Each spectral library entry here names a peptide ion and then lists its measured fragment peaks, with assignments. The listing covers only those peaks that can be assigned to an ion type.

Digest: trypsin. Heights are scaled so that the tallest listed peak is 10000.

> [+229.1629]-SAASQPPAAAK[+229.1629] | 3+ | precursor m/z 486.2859
230.170; 8031 = whole tag
317.207; 1998 = b1
360.243; 2330 = a2
376.270; 1651 = y1
431.281; 3609 = a3
447.308; 6808 = y2
459.271; 7807 = b3
518.347; 5792 = y3
528.295; 8640 = b4-H2O
546.308; 6994 = b4
589.386; 4303 = y4
686.437; 10000 = y5
Match confidence: almost certain, 99%

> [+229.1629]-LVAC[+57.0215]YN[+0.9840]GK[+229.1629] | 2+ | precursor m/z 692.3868
133.043; 919 = Imm-C(cam)
136.075; 3905 = Imm-Y
230.170; 10000 = whole tag
315.259; 672 = a1
343.251; 1522 = b1
433.295; 6413 = y2
442.319; 2878 = b2
513.358; 1507 = b3
548.319; 2427 = y3
673.387; 1329 = b4
683.373; 1458 = p-H2O²⁺
711.384; 1667 = y4
836.455; 750 = b5
871.418; 1423 = y5
942.452; 3073 = y6
951.477; 3012 = b6
1041.524; 2900 = y7
Match confidence: almost certain, 99%

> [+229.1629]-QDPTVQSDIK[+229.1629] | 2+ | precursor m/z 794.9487
201.124; 291 = int TV
230.169; 2738 = whole tag
330.232; 443 = a1
358.226; 1071 = b1
376.275; 1583 = y1
473.255; 10000 = b2
489.356; 4536 = y2
570.305; 299 = b3
604.387; 645 = y3
628.291; 391 = int PTVQSD
671.354; 857 = b4
691.417; 1395 = y4
770.420; 2133 = b5
785.943; 1318 = p-H2O²⁺
786.441; 1871 = p-NH3²⁺
819.474; 1884 = y5
898.483; 975 = b6
918.541; 827 = y6
1100.542; 2589 = b8
1116.641; 5115 = y8
1213.624; 551 = b9
1231.670; 681 = y9
Match confidence: almost certain, 99%

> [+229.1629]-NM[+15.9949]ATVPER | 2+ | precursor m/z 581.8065
112.086; 194 = Imm-R-NH3
157.106; 197 = y1-H2O
158.091; 373 = y1-NH3
175.118; 4319 = y1
230.170; 1003 = whole tag
316.217; 568 = a1
344.212; 199 = b1
384.186; 675 = y3-NH3
401.211; 236 = y3
500.282; 291 = y4
549.806; 10000 = p-CH4SO²⁺
572.798; 214 = p-H2O²⁺
599.333; 784 = b4-CH4SO
601.327; 283 = y5
663.332; 334 = b4
672.366; 406 = y6
698.403; 698 = b5-CH4SO
755.401; 344 = y7-CH4SO
762.398; 817 = b5
924.500; 324 = b7-CH4SO
Match confidence: almost certain, 99%

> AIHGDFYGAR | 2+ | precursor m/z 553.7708
110.070; 10000 = Imm-H
120.079; 2537 = Imm-F
136.075; 2539 = Imm-Y
157.133; 2502 = a2
158.091; 1274 = y1-NH3
167.091; 723 = int HG-CO
175.117; 2249 = y1
195.086; 1193 = int HG
322.191; 277 = b3
457.181; 626 = int HGDF
461.710; 1969 = y8²⁺
466.242; 486 = y4
494.237; 422 = b5
613.304; 2073 = y5
728.336; 1287 = y6
785.354; 6963 = y7
922.415; 1570 = y8
Match confidence: almost certain, 99%